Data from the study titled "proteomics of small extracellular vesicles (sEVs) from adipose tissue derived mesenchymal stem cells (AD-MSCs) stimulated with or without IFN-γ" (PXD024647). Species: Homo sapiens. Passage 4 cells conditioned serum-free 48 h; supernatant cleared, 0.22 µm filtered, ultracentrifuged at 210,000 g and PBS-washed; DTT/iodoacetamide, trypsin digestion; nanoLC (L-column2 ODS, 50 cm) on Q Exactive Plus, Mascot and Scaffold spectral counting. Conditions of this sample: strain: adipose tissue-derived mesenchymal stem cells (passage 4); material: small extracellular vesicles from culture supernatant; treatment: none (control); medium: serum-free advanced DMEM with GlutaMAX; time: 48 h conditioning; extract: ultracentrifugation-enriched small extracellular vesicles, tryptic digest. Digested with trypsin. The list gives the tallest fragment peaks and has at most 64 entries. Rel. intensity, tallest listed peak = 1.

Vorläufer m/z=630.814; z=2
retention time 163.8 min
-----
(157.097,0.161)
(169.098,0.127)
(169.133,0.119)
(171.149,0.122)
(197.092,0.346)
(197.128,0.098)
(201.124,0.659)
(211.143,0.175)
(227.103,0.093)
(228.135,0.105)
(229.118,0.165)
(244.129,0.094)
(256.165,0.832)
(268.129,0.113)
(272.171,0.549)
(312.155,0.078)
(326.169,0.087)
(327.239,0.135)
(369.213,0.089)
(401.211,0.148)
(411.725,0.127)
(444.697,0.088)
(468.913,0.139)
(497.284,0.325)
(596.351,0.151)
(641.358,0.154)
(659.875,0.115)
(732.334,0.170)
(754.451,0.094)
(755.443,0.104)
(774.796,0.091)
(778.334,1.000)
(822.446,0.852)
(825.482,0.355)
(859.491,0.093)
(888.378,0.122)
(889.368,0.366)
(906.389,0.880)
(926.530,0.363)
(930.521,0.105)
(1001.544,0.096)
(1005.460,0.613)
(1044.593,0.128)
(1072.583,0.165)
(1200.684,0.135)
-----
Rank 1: VGVVQFS[Formyl]DEPR
ID confidence: 85%
Also possible: something unlisted (prob. 15%)
Mods: formylation on S7; Calculated mass: 1259.6146 Da; Cleavages seen: 6 of 10; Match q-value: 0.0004; Source protein: Collagen alpha-3(VI) chain (COL6A3, P12111); Species: Homo sapiens; Neutral mass: 1259.613 Da; Stretches of unproven order: V1-G2, F6-D8, P10-R11
What each peak is: b2 = 157.097, internal EP = 227.103, internal VQ = 228.135, b3 = 256.165, y2 = 272.171, y3 = 401.211, y7-H2O²⁺ = 444.697, y6 = 778.334, y7-H2O = 888.378, y7-NH3 = 889.368, y7 = 906.389, y8 = 1005.460